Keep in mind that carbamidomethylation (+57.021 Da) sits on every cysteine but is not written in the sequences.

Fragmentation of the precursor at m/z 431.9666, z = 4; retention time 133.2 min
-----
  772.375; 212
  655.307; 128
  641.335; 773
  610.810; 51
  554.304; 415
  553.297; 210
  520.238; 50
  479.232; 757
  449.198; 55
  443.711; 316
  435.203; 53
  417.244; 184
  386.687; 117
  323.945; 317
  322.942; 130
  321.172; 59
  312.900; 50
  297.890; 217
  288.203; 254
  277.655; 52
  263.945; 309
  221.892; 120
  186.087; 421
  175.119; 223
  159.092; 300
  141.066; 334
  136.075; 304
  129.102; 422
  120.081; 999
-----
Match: YKSEFLANMSHELR
Chance of being right: 0.99
Modified residues: none; Share of listed intensity explained: 67%; Backbone bonds with an ion: 9 of 13; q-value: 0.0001; Precursor neutral mass: 1723.837 Da; Residues the ladder does not order: Y1-F5
Fragment ions: immonium F = 120.081, y5 = 641.335, y8(2+) = 479.232, internal-AN = 186.087, y4 = 554.304, y7(2+) = 443.711, immonium Y = 136.075, y2 = 288.203, y1 = 175.119, y6 = 772.375, y3 = 417.244, b5 = 655.307, y6(2+) = 386.687, y5(2+) = 321.172, y7-NH3(2+) = 435.203, y4(2+) = 277.655

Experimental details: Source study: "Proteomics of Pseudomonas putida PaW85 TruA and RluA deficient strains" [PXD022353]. The sample under study is from Pseudomonas putida KT2440. Experimental condition: strain: PaW85 (KT2440 isogenic); material: whole cells; genotype: truA deletion; medium: M9 glucose + casamino acids; time: mid-log phase. Cleavage enzyme: trypsin. The mass spectrometer was LTQ Orbitrap XL.